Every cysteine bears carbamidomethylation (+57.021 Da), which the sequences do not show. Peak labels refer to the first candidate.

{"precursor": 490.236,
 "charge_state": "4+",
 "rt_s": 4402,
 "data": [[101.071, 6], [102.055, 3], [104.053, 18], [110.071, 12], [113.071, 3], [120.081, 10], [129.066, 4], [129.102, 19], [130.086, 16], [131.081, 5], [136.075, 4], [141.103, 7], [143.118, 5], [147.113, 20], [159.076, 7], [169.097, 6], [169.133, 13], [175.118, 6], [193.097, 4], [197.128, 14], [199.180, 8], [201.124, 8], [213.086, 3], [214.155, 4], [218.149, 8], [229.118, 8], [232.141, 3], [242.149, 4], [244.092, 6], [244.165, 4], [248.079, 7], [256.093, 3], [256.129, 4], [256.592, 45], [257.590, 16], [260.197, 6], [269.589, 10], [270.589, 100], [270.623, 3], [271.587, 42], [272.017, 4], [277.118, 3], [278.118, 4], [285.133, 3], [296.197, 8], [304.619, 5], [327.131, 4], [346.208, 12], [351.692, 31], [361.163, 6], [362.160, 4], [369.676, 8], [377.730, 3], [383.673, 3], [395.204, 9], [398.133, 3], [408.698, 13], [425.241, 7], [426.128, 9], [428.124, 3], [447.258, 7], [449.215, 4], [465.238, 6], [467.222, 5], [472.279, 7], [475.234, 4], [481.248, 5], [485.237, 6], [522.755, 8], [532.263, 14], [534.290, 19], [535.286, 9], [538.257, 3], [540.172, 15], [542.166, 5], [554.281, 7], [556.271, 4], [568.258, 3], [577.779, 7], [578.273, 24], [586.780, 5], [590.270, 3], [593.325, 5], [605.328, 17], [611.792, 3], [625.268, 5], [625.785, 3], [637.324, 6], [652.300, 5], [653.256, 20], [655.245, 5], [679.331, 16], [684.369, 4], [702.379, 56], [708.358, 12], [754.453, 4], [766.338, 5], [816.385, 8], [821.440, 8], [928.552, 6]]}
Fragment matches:
* 101.071 = imm Q
* 102.055 = imm E
* 104.053 = imm M
* 110.071 = imm H
* 120.081 = imm F
* 136.075 = imm Y
* 169.133 = a_2
* 175.118 = y_1
* 197.128 = b_2
* 232.141 = y_2
* 296.197 = b_3
* 395.204 = y_3
* 408.698 = y_6++
* 425.241 = b_4
* 465.238 = y_7++
* 522.755 = y_8++
* 532.263 = y_4
* 554.281 = b_5
* 577.779 = y_9-H2O++
* 578.273 = y_9-NH3++
* 586.780 = y_9++
* 637.324 = b_6-H2O
* 652.300 = y_10++
* 679.331 = y_5
* 816.385 = y_6
Potential peptides:
#1 PVVEETMQDIHFHYGR | 0.99
Mods: none
Chemical formula: C87H128N24O26S
Theoretical neutral mass: 1956.9152 Da
Intensity explained: 24%
Bond coverage: 14 of 15
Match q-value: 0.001
Organism: Homo sapiens
Observed mass: 1956.915 Da
Order taken from the database: P1-V2

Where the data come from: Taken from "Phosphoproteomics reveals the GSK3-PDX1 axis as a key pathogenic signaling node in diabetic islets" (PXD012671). The study's record names Homo sapiens and Mus musculus. Proteolysis was carried out with trypsin. Fragment spectra were generated by HCD and measured on Q Exactive.